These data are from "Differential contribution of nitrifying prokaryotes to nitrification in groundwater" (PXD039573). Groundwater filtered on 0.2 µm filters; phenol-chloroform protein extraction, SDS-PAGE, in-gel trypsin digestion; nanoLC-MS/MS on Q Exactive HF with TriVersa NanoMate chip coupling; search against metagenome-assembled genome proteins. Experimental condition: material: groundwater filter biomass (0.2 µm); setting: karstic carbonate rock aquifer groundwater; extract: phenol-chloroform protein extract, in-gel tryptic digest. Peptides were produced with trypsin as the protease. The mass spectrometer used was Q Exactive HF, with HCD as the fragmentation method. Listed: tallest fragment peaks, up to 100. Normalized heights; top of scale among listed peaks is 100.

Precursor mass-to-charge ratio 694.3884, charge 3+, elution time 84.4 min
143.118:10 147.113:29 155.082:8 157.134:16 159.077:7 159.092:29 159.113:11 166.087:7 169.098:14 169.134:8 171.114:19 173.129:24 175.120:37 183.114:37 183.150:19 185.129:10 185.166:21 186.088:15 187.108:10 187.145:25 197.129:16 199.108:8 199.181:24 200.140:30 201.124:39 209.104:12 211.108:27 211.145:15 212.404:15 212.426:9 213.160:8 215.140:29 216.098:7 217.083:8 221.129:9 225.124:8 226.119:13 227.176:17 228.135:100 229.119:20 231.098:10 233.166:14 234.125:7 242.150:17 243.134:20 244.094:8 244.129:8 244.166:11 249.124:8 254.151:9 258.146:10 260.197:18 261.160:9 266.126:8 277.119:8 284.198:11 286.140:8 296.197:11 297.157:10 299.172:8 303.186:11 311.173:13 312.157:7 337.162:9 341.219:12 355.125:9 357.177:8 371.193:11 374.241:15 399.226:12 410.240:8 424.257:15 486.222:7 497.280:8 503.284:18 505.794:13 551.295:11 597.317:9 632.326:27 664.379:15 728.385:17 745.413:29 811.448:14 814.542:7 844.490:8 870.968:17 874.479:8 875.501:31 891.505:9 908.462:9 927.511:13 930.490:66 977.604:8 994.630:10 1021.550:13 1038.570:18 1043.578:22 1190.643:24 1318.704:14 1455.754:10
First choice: LNLTIAHQFIGQLEENIK
Probability: 99%
Formula: C94H153N25O28
Monoisotopic mass: 2080.1317 Da
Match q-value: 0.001
Measured neutral mass: 2080.143 Da
Fragment matches:
228.14 → b2
930.49 → y8
200.14 → a2
147.11 → y1
745.41 → y6
632.33 → y5
211.11 → b2-NH3
1190.64 → y10
1043.58 → y9
503.28 → y4
260.20 → y2
1038.57 → b9
870.97 → y15(2+)
728.39 → y12(2+)
424.26 → b4-H2O
374.24 → y3
1318.70 → y11
927.51 → y16(2+)
1021.55 → b9-NH3
341.22 → b3
371.19 → int QLE
1455.75 → y12
337.16 → int AHQ
891.51 → b8
299.17 → int IGQ
874.48 → b8-NH3
357.18 → int ENI
486.22 → int LEEN